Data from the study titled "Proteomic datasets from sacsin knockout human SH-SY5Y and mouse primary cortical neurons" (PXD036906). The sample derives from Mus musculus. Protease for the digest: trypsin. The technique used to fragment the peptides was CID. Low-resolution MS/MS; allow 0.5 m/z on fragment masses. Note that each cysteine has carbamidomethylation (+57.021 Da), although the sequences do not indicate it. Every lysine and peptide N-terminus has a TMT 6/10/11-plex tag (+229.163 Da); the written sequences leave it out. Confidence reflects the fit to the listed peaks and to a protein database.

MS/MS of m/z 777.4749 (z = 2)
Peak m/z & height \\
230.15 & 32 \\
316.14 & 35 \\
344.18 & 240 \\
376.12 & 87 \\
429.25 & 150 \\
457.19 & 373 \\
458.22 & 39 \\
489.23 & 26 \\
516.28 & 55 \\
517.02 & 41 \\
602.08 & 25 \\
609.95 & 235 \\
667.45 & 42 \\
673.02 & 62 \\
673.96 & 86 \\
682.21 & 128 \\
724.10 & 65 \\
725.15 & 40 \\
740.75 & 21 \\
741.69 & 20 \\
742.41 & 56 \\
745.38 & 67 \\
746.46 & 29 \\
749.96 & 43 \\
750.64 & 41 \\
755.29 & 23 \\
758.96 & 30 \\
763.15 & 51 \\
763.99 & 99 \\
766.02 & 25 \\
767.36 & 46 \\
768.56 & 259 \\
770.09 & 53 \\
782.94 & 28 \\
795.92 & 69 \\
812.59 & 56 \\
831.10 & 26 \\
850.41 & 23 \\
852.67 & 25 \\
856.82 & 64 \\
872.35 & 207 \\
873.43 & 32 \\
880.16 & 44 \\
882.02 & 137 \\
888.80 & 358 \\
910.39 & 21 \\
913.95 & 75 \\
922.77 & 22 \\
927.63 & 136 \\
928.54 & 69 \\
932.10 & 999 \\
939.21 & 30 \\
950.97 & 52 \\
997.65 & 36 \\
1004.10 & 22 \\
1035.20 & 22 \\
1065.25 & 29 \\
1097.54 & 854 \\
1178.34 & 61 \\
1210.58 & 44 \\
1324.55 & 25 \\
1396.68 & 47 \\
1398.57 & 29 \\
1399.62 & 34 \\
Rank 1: NIPQPTNALK
Certainty: confident, 98%
Modified residues: only the fixed ones; Error: +0.6 ppm; Explained intensity: 39%; Cleavages seen: 5 of 9; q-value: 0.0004; Protein match: Disheveled-associated activator of morphogenesis 1 (Daam1, Q8BPM0); Residues: 602-611; Organism: Mus musculus; Observed mass: 1552.935 Da; Order not fixed by the main ion series: P3-Q4, P5-A8
Annotation:
  1097.54 y8
  457.19 b2
  768.56 precursor-H2O 2+
  344.18 b1
  872.35 y6
  429.25 a2
  682.21 b4
  376.12 y1
  1210.58 y9
  458.22 b2 isotope
  316.14 a1
  873.43 y6 isotope
  489.23 y2